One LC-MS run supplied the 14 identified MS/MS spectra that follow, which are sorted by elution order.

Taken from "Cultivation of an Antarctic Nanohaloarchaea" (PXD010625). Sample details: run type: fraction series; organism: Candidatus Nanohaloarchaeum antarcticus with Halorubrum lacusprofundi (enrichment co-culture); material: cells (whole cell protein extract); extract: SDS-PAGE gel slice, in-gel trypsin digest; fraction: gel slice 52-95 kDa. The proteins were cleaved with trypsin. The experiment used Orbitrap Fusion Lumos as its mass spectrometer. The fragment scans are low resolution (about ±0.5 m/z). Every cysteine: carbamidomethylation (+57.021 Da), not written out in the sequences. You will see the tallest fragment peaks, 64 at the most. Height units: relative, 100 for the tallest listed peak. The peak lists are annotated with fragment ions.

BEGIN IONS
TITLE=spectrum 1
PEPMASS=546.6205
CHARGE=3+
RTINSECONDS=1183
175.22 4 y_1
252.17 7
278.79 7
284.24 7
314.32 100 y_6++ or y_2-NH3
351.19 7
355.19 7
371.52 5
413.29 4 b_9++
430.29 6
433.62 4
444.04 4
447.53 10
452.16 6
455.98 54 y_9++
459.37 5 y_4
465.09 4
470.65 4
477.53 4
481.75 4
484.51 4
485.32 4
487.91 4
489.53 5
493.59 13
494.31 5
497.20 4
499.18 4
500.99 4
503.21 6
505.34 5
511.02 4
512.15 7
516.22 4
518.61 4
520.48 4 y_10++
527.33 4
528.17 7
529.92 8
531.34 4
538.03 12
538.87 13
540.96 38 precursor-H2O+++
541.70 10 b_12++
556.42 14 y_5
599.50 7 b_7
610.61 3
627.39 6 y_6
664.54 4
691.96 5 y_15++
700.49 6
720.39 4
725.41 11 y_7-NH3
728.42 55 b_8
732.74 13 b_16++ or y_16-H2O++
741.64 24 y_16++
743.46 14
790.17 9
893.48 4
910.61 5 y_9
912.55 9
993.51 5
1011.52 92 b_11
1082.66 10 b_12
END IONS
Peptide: RVASGGAEPADAPAGRR [0.99]
Monoisotopic mass: 1636.8394 Da
Share of listed intensity explained: 63%
Observed mass: 1636.840 Da
Order taken from the database: A3-A7, A10-D11, A14-R16

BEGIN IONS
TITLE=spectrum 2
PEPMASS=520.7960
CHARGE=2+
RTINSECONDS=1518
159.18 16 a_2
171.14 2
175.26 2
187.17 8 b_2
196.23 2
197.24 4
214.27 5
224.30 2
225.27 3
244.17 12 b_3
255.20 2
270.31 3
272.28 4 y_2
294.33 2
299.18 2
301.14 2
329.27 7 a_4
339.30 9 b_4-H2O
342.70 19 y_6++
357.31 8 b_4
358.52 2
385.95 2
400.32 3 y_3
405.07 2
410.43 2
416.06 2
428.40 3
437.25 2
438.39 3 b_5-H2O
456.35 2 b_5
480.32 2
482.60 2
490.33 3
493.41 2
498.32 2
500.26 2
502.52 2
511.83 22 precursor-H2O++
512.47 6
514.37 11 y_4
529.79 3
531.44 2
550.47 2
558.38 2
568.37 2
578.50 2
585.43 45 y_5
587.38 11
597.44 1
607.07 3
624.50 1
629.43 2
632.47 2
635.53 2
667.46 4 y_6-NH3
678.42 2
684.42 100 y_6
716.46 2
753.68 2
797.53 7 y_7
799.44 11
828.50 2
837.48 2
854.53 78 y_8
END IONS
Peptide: SVGLVANQPR [0.85] / SVGIVANQPR [0.15]
I/L variants: identical fragment masses.
Monoisotopic mass: 1039.5774 Da
Share of listed intensity explained: 75%
Observed mass: 1039.577 Da
Order taken from the database: S1-V2, P9-R10

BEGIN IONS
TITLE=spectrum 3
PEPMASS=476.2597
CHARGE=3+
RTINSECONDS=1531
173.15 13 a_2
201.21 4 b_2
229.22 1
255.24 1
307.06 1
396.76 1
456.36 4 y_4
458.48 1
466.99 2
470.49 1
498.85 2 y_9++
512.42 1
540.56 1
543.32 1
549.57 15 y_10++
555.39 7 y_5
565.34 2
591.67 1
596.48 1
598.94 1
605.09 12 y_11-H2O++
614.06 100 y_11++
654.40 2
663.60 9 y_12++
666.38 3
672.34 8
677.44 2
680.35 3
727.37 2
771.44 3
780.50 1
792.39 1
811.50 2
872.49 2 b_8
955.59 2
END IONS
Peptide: TVETIRGDVPSPR [0.99]
Monoisotopic mass: 1425.7576 Da
Share of listed intensity explained: 79%
Observed mass: 1425.757 Da
Order taken from the database: I5-D8, P10-R13

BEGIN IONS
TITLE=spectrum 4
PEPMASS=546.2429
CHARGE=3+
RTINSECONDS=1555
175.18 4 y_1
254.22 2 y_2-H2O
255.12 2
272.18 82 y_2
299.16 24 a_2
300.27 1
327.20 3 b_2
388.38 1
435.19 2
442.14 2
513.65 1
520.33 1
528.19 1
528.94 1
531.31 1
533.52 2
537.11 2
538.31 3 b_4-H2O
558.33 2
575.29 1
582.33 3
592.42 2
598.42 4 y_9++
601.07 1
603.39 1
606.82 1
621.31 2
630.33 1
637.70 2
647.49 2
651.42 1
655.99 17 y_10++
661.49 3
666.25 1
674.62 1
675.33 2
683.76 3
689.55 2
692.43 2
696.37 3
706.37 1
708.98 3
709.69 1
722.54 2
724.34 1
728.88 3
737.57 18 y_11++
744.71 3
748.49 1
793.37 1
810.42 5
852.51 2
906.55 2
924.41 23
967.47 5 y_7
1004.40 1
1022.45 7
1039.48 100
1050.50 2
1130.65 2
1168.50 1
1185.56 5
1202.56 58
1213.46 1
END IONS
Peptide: YYDNNNFYRDPR [0.99]
Monoisotopic mass: 1635.7066 Da
Share of listed intensity explained: 37%
Observed mass: 1635.707 Da
Order taken from the database: N6-D10

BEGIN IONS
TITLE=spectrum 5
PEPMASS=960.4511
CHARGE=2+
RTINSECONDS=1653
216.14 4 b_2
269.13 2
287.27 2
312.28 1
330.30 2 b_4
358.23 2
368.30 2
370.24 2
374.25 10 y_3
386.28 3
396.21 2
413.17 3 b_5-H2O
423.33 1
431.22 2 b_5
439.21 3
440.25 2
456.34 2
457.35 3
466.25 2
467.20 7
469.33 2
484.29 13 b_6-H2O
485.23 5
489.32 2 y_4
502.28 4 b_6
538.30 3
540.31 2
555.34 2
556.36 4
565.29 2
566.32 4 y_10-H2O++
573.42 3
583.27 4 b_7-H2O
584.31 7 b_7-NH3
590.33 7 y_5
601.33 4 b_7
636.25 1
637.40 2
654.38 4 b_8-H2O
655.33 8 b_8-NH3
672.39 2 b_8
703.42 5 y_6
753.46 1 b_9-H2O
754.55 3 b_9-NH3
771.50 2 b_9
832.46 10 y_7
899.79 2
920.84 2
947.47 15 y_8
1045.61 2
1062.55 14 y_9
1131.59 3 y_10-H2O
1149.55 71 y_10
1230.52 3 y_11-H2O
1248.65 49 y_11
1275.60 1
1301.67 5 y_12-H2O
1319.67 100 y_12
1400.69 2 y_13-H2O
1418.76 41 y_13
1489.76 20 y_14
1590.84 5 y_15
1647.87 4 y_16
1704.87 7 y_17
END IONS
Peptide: NTGGTAVAVSDDEITDAQR [0.99]
Monoisotopic mass: 1918.8868 Da
Share of listed intensity explained: 86%
Observed mass: 1918.888 Da
Order taken from the database: N1-T2, A17-R19

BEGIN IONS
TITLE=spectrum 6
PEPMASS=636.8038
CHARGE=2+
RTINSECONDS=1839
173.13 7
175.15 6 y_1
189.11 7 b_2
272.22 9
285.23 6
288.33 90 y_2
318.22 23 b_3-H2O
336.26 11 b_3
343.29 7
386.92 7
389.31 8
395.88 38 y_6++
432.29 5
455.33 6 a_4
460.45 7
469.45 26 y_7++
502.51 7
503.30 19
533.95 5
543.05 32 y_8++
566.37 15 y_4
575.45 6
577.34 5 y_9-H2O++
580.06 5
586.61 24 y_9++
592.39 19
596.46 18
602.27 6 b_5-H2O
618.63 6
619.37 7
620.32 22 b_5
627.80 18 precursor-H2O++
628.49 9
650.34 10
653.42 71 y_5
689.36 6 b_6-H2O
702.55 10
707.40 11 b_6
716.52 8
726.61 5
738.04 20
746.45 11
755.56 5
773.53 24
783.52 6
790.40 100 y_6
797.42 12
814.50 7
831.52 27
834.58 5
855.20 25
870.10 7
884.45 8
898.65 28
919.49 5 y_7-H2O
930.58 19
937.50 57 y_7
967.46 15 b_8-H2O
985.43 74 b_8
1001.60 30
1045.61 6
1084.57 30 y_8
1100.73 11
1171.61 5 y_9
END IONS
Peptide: TSFFHSYDLR [0.99]
Monoisotopic mass: 1271.5935 Da
Share of listed intensity explained: 61%
Observed mass: 1271.593 Da
Order taken from the database: Y7-D8

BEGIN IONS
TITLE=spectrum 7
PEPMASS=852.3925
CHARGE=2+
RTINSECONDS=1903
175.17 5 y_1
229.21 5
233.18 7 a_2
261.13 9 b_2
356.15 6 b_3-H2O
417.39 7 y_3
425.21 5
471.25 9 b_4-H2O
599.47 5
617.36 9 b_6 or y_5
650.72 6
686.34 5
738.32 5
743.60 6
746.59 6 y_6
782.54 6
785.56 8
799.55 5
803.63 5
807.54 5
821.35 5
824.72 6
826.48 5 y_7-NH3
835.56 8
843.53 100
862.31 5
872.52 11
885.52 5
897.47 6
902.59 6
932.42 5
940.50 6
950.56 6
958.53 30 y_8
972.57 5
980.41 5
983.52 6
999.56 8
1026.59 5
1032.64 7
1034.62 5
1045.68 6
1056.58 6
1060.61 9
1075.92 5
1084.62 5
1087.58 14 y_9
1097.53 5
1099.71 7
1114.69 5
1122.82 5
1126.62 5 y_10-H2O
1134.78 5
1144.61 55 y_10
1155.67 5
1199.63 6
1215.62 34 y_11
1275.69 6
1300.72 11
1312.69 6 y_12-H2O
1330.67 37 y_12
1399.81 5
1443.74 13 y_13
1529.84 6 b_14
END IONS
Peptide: EMLDAGEDPETVIER [0.99]
Monoisotopic mass: 1702.7720 Da
Share of listed intensity explained: 42%
Observed mass: 1702.770 Da
Order taken from the database: E1-M2, D8-P9, E10-V12, I13-E14

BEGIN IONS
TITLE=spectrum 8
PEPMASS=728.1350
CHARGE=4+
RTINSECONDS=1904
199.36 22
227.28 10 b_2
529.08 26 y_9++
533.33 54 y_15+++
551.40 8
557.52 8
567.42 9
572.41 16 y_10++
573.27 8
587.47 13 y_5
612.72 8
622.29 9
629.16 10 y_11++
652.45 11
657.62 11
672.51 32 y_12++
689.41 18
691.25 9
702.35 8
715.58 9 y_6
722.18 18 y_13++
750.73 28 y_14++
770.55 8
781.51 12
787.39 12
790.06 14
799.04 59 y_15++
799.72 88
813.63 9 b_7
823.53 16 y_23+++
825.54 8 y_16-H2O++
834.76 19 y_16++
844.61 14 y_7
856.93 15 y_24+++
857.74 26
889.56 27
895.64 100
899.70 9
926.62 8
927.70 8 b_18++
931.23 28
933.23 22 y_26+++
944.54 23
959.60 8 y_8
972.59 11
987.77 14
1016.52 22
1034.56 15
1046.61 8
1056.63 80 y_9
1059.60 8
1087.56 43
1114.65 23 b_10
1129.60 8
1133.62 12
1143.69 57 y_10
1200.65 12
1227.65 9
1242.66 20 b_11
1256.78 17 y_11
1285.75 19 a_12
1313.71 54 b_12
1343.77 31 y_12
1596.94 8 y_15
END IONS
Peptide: LLDTTLRDGEQAPGVSLSPDEKVEIAR [0.99]
Monoisotopic mass: 2908.5142 Da
Share of listed intensity explained: 52%
Observed mass: 2908.511 Da
Order taken from the database: T5-R7, D8-E10, V23-R27

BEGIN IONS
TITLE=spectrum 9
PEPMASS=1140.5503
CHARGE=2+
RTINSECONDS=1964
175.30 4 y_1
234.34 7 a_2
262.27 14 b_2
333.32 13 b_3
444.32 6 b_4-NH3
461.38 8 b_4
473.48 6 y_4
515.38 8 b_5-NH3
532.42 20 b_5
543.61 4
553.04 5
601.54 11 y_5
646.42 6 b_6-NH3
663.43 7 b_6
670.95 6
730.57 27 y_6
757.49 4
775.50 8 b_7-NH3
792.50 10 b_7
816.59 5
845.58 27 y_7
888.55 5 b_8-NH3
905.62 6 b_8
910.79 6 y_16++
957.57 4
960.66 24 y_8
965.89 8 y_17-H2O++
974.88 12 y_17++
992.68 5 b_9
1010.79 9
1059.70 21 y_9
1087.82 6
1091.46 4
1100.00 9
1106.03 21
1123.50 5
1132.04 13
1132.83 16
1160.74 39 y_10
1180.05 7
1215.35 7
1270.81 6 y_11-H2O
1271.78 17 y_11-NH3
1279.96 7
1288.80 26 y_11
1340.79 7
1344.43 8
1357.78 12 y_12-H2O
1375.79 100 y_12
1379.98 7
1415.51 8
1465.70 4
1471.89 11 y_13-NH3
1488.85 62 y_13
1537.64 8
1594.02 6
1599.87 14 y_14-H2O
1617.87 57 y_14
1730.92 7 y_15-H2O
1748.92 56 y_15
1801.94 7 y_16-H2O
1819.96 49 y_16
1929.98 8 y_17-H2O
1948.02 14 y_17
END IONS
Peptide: NFAQAMELSQTVDDEQGLKR [0.99]
Monoisotopic mass: 2279.0852 Da
Share of listed intensity explained: 81%
Observed mass: 2279.086 Da
Order taken from the database: N1-F2, G17-K19

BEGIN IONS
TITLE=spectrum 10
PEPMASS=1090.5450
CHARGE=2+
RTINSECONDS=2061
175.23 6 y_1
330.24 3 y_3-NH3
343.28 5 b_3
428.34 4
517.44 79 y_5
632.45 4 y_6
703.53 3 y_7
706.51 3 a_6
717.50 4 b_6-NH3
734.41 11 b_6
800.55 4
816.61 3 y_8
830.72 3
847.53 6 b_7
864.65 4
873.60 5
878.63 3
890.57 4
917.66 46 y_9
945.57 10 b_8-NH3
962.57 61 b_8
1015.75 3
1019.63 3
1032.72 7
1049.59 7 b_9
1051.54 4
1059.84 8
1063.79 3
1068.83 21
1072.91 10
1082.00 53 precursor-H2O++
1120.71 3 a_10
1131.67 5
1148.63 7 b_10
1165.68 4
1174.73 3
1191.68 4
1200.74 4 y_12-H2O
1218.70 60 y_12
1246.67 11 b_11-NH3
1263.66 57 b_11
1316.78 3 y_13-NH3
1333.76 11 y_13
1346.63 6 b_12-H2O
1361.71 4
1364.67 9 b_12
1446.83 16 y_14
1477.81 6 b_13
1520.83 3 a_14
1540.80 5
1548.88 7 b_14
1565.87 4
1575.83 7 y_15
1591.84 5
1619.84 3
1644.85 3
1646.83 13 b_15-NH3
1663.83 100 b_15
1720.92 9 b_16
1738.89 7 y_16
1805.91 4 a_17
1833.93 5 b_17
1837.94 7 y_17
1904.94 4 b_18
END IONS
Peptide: RGEVYEIDSVDTIADGIATR [0.99]
Monoisotopic mass: 2179.0757 Da
Share of listed intensity explained: 84%
Observed mass: 2179.075 Da
Order taken from the database: R1-E3

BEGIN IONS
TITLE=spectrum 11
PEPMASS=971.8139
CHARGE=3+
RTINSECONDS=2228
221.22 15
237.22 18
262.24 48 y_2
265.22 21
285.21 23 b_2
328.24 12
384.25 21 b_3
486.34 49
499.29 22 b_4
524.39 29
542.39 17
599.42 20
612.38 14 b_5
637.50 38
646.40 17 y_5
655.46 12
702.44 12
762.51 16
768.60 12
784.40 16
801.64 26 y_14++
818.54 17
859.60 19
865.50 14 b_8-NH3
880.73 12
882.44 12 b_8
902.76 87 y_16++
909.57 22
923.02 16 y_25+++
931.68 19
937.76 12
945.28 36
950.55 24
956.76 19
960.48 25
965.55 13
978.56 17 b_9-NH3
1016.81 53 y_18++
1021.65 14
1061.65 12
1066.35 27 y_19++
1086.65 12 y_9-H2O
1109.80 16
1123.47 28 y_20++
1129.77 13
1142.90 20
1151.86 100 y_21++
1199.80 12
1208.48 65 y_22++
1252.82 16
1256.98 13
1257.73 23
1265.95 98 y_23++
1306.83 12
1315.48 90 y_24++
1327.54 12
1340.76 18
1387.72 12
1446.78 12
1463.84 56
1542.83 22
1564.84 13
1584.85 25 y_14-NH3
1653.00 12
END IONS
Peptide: M(ox)HVDLGNVLDTTPGLTEETLDRLDSR [0.90]
Monoisotopic mass: 2912.4186 Da
Share of listed intensity explained: 50%
Observed mass: 2912.420 Da
Order taken from the database: L9-D10, P13-D21, R22-D24, S25-R26

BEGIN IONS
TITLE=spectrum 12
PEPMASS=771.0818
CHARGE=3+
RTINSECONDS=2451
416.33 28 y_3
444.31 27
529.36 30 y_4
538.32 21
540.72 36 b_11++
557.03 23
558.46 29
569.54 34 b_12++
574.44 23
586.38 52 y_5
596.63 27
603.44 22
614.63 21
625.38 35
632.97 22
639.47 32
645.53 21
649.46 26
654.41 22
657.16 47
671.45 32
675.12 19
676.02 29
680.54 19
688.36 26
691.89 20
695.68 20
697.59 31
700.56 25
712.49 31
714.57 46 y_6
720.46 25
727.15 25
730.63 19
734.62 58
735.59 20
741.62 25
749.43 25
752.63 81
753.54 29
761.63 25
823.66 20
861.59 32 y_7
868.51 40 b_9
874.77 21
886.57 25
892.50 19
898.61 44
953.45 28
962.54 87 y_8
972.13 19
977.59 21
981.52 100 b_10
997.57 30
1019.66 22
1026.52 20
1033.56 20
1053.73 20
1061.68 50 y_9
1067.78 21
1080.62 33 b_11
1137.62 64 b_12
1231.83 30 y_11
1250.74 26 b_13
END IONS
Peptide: VPIVDGDDGLVGLVTM(ox)QGILQR [0.99]
Monoisotopic mass: 2310.2253 Da
Share of listed intensity explained: 34%
Observed mass: 2310.224 Da
Order taken from the database: V1-G9, L20-R22

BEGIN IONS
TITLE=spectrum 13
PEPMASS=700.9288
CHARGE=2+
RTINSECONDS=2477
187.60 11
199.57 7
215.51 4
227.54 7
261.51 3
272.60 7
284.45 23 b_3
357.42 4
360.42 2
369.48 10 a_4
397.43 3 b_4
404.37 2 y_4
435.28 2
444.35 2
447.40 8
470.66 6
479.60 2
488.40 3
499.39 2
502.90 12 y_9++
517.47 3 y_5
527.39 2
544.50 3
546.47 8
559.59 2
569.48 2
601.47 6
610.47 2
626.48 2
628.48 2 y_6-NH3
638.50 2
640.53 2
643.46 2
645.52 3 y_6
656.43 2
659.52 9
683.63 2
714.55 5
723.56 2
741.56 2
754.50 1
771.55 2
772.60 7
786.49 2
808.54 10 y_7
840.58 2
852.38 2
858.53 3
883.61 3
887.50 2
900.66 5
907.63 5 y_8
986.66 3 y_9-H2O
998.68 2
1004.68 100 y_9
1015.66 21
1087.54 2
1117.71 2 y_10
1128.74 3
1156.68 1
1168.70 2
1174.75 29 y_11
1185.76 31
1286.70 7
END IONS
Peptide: ILGLPVYQLLGSK [0.99]
Monoisotopic mass: 1399.8439 Da
Share of listed intensity explained: 48%
Observed mass: 1399.843 Da
Order taken from the database: L10-K13

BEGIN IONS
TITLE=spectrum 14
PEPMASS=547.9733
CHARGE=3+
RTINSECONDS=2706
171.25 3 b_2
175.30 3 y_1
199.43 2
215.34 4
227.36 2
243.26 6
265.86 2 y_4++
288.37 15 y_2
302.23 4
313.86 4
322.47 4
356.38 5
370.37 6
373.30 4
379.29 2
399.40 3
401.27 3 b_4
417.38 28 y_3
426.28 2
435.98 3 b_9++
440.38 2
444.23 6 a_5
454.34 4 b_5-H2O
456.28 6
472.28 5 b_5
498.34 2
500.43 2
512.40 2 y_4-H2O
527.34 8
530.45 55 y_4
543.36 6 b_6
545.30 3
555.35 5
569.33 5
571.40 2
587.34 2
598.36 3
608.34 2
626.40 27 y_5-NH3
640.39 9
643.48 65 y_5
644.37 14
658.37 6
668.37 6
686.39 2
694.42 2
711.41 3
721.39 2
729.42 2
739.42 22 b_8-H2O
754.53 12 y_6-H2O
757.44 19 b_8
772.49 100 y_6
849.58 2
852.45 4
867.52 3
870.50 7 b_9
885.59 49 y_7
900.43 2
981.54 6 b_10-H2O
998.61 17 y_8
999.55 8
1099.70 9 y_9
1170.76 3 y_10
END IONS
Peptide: VADDAATLLELLELR [0.99]
Monoisotopic mass: 1640.8985 Da
Share of listed intensity explained: 75%
Observed mass: 1640.898 Da
Order taken from the database: V1-A2